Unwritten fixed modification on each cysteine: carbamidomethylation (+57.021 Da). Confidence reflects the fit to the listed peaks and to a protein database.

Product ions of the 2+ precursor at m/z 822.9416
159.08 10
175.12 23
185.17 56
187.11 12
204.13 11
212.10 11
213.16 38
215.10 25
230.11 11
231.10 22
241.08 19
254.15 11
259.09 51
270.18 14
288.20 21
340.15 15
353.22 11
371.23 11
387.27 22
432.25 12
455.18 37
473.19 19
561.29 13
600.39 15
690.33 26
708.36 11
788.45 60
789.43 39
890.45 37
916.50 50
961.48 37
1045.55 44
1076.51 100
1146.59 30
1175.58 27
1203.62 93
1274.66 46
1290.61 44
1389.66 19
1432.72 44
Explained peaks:
- y1 +R, 175.12
- y2 +L, 288.20
- y3 +V, 387.27
- y5 +NV, 600.39
- y7 +GM, 788.45
- y8 +Q, 916.50
- y9 +E, 1045.55
- y10 +T, 1146.59
- y11 +G, 1203.62
- y12 +A, 1274.66
- y14 +GT, 1432.72
- b2 +VL, 213.16
- b3 +G, 270.18
- b4 +T, 371.23
- y14-NH3^2, 708.36
- b4-H2O, 353.22
- a2, 185.17
- internal GT, 159.08
- internal GTA-H2O, 212.10
- internal GTA, 230.11
- internal TE, 231.10
Suggested sequence: VLGTAGTEQGMNVVLR
Confidence: secure
Next best: nothing close
PTMs: none | Formula: C69H121N21O23S | Calculated monoisotopic mass: 1643.8665 Da | Share of listed intensity explained: 54% | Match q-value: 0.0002 | Order not shown by the fragments: V1-L2, G10-M11, N12-V13

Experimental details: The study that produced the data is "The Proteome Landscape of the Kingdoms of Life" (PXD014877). Experimental condition: organism: Gallus gallus; fraction: high-pH fraction 7. Protein cleavage by trypsin. The instrument in this experiment was Q Exactive; ions were fragmented by HCD.